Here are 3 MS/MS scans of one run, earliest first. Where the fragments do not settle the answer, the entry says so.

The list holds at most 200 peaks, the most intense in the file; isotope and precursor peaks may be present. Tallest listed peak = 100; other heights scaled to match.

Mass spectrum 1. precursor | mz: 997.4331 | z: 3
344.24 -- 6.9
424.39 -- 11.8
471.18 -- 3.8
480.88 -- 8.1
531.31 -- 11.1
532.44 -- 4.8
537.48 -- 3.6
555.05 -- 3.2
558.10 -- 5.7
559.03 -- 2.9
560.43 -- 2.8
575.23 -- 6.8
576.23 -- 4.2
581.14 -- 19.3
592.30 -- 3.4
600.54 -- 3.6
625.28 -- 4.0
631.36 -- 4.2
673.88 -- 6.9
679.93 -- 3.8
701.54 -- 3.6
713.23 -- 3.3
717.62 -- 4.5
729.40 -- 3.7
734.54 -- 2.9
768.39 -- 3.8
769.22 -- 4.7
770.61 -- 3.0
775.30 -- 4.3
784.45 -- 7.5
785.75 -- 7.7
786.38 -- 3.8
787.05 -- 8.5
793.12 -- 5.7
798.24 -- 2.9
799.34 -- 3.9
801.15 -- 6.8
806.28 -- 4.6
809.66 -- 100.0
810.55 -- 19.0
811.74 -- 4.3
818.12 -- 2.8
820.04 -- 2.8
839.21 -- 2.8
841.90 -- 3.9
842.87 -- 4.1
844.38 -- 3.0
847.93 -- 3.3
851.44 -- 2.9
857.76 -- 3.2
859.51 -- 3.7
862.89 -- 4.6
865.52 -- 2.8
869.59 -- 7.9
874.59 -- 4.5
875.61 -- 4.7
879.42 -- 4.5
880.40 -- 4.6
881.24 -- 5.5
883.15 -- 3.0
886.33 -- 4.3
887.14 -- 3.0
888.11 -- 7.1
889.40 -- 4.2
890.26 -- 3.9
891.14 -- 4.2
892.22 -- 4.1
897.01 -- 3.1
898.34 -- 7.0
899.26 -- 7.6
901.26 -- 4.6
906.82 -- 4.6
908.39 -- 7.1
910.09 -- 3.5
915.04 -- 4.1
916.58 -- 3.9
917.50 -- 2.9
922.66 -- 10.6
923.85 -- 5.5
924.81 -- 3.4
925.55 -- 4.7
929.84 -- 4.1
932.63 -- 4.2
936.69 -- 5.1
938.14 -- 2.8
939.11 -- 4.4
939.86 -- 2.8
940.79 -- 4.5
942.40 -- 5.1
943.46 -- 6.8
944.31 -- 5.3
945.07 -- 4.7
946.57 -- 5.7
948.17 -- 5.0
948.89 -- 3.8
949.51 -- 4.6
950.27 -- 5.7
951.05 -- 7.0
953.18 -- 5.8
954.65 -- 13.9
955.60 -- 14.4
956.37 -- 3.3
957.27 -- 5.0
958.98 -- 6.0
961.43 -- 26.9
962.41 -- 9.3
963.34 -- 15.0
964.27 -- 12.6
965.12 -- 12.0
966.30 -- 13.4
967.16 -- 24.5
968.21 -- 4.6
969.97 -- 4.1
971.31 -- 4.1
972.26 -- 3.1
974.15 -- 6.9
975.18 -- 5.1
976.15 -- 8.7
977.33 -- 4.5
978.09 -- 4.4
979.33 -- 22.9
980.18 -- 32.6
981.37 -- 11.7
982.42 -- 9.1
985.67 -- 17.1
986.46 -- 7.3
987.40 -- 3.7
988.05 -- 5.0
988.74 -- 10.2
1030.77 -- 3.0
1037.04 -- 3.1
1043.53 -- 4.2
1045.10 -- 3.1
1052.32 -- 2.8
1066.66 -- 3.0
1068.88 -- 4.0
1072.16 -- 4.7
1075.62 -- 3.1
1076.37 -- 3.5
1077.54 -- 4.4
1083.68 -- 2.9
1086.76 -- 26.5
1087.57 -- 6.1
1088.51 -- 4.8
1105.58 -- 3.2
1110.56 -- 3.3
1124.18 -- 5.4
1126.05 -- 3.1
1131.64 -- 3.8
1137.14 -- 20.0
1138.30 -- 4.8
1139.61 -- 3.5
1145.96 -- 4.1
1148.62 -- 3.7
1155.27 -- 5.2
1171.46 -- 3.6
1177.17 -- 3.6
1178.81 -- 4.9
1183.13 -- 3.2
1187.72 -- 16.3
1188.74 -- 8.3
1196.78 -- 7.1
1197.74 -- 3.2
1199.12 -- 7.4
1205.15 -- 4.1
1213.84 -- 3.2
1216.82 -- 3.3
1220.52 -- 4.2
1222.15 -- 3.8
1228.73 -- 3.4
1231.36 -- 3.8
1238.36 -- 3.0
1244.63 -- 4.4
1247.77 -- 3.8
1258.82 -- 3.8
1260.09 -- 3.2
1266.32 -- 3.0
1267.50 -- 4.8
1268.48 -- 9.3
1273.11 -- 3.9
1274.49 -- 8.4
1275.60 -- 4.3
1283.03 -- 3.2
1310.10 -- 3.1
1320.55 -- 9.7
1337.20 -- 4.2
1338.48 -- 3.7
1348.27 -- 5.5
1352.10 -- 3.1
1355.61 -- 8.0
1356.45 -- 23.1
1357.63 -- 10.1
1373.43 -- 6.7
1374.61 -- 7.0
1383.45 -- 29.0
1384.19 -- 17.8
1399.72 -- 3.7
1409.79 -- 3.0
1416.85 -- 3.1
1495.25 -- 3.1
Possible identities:
1. QPAC[+57.0215]C[+57.0215]TTSC[+47.9847]C[+57.0215]RPSSSVSLLC[+57.0215]RPVC[+57.0215]R	fairly high, 85%
Elemental formula: C114H196N40O42S6; Share of listed intensity explained: 23%; Precursor neutral mass: 2989.277 Da
What each peak is: y4 at 531.31, y6²⁺ at 424.39, y7²⁺ at 480.88, y9²⁺ at 581.14, y14²⁺ at 809.66, y18²⁺ at 1086.76, y19²⁺ at 1137.14, y20²⁺ at 1187.72, y23²⁺ at 1383.45, y23³⁺ at 922.66, b11 at 1373.43, b11-NH3 at 1356.45, y4 isotope at 532.44, b11-NH3 isotope at 1357.63, b11 isotope at 1374.61

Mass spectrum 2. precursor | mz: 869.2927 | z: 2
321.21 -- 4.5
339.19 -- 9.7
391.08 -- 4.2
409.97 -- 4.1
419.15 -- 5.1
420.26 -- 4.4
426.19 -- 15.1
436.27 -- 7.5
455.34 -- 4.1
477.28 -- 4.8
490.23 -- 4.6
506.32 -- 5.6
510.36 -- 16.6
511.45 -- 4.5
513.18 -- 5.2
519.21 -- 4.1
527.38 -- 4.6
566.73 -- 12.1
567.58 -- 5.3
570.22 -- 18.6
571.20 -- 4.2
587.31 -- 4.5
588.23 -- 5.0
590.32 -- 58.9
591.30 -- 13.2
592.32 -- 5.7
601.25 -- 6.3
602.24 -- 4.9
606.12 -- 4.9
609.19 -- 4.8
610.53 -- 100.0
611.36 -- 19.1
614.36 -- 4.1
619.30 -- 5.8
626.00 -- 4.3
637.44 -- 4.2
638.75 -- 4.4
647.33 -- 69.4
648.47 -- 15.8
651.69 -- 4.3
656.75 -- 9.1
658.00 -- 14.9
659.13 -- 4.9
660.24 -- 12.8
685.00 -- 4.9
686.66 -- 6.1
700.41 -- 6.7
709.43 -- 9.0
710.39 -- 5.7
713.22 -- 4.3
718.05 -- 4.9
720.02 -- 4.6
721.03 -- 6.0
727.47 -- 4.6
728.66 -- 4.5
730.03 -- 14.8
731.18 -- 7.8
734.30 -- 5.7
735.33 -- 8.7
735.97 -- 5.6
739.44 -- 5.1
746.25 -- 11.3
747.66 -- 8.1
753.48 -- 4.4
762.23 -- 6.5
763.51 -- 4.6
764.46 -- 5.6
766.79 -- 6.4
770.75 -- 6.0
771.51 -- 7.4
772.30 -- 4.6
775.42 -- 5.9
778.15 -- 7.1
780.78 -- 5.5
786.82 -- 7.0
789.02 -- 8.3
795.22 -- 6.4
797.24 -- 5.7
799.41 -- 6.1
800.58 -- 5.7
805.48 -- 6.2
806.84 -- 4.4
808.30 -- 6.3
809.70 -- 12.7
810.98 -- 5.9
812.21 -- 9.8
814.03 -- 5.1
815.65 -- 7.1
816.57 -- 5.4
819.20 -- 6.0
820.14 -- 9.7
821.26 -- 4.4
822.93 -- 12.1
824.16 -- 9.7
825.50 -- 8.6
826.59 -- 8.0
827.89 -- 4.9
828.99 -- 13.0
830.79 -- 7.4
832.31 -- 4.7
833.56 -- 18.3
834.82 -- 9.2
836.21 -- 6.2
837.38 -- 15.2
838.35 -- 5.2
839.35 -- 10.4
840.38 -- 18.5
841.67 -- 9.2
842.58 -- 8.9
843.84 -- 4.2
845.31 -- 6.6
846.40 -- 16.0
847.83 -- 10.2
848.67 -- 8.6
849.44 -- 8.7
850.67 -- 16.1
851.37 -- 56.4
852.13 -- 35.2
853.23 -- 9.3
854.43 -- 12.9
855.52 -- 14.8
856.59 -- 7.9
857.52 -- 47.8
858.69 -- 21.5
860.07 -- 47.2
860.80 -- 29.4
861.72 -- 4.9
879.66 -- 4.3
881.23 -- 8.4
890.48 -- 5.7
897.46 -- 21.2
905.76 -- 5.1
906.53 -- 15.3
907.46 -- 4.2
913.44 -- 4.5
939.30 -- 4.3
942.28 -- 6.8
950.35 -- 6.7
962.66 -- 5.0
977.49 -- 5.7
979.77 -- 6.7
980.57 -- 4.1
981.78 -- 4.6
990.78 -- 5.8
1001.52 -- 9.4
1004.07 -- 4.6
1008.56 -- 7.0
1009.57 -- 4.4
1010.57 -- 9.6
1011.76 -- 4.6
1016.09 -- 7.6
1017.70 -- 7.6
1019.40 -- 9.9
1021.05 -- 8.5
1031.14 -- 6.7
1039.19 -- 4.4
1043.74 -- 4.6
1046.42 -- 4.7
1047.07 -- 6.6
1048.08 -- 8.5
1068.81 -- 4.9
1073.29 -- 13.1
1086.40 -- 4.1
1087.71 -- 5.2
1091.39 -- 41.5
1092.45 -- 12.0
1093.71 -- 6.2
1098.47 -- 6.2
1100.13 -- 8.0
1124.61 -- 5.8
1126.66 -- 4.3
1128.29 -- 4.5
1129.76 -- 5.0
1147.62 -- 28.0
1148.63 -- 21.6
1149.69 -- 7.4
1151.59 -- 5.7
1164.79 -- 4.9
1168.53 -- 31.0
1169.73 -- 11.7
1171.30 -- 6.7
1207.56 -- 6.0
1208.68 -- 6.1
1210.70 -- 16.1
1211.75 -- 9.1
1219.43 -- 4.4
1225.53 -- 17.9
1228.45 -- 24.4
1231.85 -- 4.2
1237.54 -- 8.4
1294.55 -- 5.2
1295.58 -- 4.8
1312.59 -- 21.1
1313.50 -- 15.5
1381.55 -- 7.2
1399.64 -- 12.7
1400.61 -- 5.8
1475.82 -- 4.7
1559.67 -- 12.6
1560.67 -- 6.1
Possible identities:
1. TTC[+57.0215]FHPIC[+57.0215]C[+47.9847]GSSC[+57.0215]C[+57.0215]	fairly high, 90%
Elemental formula: C65H100N20O26S5; Share of listed intensity explained: 25%; Protein's organism: Homo sapiens; Precursor neutral mass: 1736.571 Da
What each peak is: y2 at 339.19, y3 at 426.19, y4 at 513.18, y5 at 570.22, y7 at 881.23, y9 at 1091.39, y10 at 1228.45, b4 at 510.36, b5 at 647.33, b7 at 857.52, b9 at 1168.53, b10 at 1225.53, b11 at 1312.59, b12 at 1399.64, b13 at 1559.67, b10-H2O at 1207.56, b11-H2O at 1294.55, b12-H2O at 1381.55, a5 at 619.30, p-H2O²⁺ at 860.07, b4 isotope at 511.45, y5 isotope at 571.20, b5 isotope at 648.47, b7 isotope at 858.69, y9 isotope at 1092.45, b11-H2O isotope at 1295.58, b11 isotope at 1313.50, b12 isotope at 1400.61, b13 isotope at 1560.67

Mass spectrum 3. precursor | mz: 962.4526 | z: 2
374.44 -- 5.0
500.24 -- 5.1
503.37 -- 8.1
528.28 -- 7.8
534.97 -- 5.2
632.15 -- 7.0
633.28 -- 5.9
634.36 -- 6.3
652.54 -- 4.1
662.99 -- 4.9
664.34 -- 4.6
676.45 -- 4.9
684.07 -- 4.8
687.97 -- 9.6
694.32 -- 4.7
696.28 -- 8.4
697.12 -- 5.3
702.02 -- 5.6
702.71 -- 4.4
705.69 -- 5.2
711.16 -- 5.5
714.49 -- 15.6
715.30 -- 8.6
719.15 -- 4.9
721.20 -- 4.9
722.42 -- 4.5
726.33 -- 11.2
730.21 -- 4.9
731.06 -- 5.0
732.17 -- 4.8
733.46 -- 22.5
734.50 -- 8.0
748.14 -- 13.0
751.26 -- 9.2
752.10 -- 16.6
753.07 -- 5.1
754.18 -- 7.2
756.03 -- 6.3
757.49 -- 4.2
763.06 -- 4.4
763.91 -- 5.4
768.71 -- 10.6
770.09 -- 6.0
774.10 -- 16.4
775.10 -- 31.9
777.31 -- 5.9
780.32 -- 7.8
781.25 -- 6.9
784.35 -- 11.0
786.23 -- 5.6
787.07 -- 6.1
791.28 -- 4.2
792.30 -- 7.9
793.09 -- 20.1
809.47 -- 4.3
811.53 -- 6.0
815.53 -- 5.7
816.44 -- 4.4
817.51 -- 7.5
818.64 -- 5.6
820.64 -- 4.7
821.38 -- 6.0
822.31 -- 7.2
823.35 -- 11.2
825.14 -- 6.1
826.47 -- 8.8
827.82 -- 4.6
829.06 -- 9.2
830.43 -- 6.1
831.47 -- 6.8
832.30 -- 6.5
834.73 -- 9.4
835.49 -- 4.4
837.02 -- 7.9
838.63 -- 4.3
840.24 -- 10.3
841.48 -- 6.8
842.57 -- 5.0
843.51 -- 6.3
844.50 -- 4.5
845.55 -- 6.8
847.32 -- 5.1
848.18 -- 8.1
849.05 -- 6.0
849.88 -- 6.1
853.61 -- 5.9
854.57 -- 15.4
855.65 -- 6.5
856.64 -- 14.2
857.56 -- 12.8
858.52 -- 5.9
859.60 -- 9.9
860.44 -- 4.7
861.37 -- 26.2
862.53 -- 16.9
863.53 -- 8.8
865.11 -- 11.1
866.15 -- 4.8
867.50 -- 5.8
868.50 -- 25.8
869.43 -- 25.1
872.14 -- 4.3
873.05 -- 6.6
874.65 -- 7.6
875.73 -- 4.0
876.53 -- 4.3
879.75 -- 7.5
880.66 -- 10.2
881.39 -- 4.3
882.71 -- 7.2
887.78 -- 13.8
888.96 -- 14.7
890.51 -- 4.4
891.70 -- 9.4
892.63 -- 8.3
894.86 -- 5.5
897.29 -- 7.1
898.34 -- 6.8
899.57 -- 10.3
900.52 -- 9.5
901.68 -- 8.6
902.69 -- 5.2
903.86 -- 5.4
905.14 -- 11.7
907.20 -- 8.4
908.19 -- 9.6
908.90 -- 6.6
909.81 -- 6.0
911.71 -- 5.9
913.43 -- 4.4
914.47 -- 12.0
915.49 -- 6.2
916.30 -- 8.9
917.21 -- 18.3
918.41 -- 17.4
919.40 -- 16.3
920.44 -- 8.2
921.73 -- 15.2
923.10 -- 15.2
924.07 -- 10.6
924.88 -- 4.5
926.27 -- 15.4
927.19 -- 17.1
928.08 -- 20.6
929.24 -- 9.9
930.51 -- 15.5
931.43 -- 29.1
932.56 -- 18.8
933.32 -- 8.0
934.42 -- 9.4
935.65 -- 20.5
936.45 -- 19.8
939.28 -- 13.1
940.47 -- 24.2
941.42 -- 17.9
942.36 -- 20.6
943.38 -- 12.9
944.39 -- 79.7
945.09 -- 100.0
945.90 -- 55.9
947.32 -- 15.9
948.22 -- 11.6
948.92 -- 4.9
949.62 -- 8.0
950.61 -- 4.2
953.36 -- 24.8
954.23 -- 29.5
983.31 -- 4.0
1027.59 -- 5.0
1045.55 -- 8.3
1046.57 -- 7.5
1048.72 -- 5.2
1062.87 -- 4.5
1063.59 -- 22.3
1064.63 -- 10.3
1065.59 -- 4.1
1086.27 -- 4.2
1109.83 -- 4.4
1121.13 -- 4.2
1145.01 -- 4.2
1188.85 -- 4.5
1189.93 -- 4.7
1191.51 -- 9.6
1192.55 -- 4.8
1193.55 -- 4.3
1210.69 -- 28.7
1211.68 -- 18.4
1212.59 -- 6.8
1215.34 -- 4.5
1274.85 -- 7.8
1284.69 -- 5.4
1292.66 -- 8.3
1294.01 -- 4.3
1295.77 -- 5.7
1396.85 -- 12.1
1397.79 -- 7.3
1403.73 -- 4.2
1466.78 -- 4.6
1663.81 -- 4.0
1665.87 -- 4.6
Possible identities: none found
Precursor neutral mass: 1922.891 Da

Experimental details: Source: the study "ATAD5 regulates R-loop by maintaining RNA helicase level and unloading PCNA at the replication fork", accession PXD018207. Material from Homo sapiens was analysed. The proteins underwent trypsin digestion. Fragmentation was carried out by CID, with Orbitrap Fusion Lumos as the instrument. Fragment tolerance: 0.5 m/z.